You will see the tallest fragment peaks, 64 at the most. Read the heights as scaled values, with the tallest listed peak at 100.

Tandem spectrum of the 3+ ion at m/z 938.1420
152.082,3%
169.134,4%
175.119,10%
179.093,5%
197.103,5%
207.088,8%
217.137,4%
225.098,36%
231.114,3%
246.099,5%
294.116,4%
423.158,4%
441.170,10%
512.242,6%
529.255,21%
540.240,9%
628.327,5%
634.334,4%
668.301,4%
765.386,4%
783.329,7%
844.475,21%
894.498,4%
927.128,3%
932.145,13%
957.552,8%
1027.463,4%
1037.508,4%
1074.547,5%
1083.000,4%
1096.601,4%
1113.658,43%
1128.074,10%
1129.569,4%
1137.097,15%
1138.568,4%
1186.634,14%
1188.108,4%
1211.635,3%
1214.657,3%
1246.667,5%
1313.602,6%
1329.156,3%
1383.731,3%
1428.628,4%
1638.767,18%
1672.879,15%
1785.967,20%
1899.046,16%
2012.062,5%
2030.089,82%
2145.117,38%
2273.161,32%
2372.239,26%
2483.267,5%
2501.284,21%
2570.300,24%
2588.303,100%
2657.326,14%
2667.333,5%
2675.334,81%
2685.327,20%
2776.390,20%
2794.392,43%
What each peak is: 175.119 [y1 +R]; 634.334 [y6]; 844.475 [y8 +PI]; 957.552 [y9 +I]; 1113.658 [y10 +R]; 1672.879 [y16]; 1785.967 [y17 +L]; 1899.046 [y18 +I]; 2030.089 [y19 +M]; 2145.117 [y20 +D]; 2273.161 [y21 +Q]; 1137.097 [y21++]; 2372.239 [y22 +V]; 1186.634 [y22++]; 2501.284 [y23 +E]; 2588.303 [y24 +S]; 2675.334 [y25 +S]; 225.098 [b2 +HS]; 441.170 [b4 +SE]; 540.240 [b5 +V]; 668.301 [b6 +Q]; 783.329 [b7 +D]; 1027.463 [b9 +MI]; 1383.731 [y13-NH3]; 2012.062 [y19-H2O]; 1128.074 [y21-H2O++]; 2483.267 [y23-H2O]; 2570.300 [y24-H2O]; 2657.326 [y25-H2O]; 1329.156 [y25-H2O++]; 207.088 [b2-H2O]; 294.116 [b3-H2O]; 423.158 [b4-H2O]; 197.103 [a2]; 932.145 [precursor-H2O+++]
Suggested sequence: HSSEVQDMILSNATADRIPIAMSGIR
Conf.: 0.99
Mods: none
Calculated monoisotopic mass: 2811.4007 Da
Precursor mass error: +1.2 ppm
Cleavages seen: 15 of 25
Precursor neutral mass: 2811.404 Da
Order not shown by the fragments: S11-D16, P19-I20, A21-I25

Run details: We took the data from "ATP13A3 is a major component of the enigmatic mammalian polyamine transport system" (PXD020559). The sample was prepared from Cricetulus griseus. Recorded for this sample: strain: CHO cells; material: cells; extract: membrane fraction. Digestion protease: trypsin. Instrument: Q Exactive HF. Peaks come from MaxQuant's processed lists, in which most multiply charged fragments are given as 1+.